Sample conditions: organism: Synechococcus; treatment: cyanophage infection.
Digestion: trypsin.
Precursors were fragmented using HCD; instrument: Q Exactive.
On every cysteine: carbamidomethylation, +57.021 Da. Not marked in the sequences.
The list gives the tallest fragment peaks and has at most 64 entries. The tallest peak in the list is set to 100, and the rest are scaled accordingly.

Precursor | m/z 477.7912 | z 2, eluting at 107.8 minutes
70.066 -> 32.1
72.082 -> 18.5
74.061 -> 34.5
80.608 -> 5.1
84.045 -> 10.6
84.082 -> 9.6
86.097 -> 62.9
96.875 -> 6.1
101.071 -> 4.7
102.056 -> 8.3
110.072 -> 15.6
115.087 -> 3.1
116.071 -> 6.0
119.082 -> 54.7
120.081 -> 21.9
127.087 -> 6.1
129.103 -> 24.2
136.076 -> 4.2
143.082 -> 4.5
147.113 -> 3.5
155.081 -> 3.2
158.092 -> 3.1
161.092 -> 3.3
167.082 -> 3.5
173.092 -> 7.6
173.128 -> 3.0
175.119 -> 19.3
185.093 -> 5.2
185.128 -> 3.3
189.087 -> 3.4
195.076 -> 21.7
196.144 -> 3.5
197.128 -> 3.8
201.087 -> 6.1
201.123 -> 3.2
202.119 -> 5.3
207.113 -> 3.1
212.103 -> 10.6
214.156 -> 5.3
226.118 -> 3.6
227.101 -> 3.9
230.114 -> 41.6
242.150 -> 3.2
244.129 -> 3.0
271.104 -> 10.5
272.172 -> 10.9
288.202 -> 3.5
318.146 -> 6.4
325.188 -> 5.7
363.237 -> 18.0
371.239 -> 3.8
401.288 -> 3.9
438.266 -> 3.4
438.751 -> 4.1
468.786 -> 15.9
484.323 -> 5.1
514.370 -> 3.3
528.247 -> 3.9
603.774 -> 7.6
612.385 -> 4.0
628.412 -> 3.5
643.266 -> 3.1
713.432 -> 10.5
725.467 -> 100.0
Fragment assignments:
175.119	y1
272.172	y2
371.239	y3
484.323	y4
612.385	y5
713.432	y6
242.150	b2
158.092	y1-NH3
325.188	b3-H2O
101.071	a1
214.156	a2
468.786	parent-H2O^2
70.066	P immonium
72.082	V immonium
74.061	T immonium
84.045	Q-NH3 immonium
86.097	L/I immonium
Best match: QLTQLVPR
Confidence in the match: 0.90
Modifications: none | Elemental formula: C42H75N13O12 | Theoretical neutral mass: 953.5658 Da | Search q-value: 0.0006 | Precursor neutral mass: 953.568 Da | Order taken from the database: Q1-L2
Further peaks fit a co-eluting peptide: TQPNLLIR (2+), giving b2 230.114, y2 288.202, y3 401.288, y4 514.370, y5 628.412, y6 725.467